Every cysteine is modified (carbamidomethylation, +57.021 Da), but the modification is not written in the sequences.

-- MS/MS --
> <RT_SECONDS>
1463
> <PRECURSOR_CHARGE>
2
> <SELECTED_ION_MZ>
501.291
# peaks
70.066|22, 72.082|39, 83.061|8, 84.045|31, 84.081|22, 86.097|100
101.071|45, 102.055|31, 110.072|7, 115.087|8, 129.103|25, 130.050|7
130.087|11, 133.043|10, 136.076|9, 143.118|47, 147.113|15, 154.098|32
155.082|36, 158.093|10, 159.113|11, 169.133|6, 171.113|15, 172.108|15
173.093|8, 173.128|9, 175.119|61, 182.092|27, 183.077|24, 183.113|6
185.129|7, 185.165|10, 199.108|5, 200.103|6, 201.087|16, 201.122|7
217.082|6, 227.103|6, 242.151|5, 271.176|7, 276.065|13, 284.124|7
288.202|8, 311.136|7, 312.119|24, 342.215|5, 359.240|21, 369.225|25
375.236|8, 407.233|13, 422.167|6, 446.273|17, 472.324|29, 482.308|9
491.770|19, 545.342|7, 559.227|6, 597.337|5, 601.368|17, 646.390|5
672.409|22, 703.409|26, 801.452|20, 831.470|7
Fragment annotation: {"175.119": "y1+ +R", "375.236": "y3+ +LS", "446.273": "y4+ +A", "545.342": "y5+ +V", "646.390": "y6+ +T", "703.409": "y7+ +G", "831.470": "y8+ +Q", "171.113": "b2+ +GL", "158.093": "y1-NH3+", "407.233": "y8-H2O++", "143.118": "a2+", "271.176": "a3+", "72.082": "imm(V)", "84.045": "imm(Q-NH3)", "86.097": "imm(L/I)", "101.071": "imm(Q)"}
Best hit: GLQGTVALSR - very high
Share of listed intensity explained: 40%; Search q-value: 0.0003; Protein match: N-6 adenine-specific DNA methyltransferase 1 (N6AMT1, A0ABI7YAJ0); Location: 223-232; Species: Felis catus; Neutral mass: 1000.567 Da
Probable co-eluting peptide: QAEAELALR [z=2] - b2+ 200.103, y2+ 288.202, y3+ 359.240, y4+ 472.324, y5+ 601.368, y6+ 672.409, y7+ 801.452

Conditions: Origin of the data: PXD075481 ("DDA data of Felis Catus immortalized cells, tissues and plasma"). Sample: Felis catus. Sample details: material: brain tissue; health: healthy. The proteins underwent trypsin digestion. How were the spectra acquired? On Q Exactive HF, using HCD.